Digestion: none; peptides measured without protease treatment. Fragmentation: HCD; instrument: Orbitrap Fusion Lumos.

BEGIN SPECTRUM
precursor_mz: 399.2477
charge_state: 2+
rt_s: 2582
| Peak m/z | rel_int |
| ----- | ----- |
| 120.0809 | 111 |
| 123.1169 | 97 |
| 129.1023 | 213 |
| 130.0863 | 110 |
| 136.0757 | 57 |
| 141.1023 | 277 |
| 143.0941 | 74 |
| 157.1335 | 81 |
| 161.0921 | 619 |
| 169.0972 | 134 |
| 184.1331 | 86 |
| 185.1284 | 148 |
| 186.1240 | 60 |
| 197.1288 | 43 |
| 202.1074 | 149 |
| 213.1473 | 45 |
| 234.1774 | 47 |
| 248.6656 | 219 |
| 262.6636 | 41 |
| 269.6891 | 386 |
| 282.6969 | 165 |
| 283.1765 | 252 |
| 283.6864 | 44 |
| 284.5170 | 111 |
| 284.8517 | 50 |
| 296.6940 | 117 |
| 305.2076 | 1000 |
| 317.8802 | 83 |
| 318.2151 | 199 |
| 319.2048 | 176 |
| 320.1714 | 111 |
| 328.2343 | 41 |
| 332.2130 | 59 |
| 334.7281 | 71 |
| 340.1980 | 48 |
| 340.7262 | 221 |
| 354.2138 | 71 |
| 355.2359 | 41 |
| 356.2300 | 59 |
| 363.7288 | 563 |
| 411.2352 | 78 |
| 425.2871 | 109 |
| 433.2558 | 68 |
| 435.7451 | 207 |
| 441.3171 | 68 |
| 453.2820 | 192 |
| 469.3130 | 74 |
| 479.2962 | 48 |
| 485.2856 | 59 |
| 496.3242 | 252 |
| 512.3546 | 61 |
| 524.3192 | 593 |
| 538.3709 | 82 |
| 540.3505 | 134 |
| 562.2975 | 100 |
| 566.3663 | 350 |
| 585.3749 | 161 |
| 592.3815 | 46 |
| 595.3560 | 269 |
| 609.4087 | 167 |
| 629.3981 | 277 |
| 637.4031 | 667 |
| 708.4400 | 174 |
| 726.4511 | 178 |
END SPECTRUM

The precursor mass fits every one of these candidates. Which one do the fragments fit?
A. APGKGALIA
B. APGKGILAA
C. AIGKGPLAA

B fits best. Count the b and y ions that match: 8 for A, 12 for B and 9 for C.

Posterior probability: 99%
Ion assignments: a2 141.1023, y2 161.0921, b2 169.0972, b6(2+) 262.6636, internal PGK 283.1765, b7(2+) 319.2048, internal PGKG 340.1980, b4 354.2138, internal GILA 355.2359, internal GKGI 356.2300, y8(2+) 363.7288, b5 411.2352, internal PGKGI 453.2820, a6 496.3242, b6 524.3192, internal PGKGIL 566.3663, a7 609.4087, y7 629.3981, b7 637.4031, b8 708.4400, y8 726.4511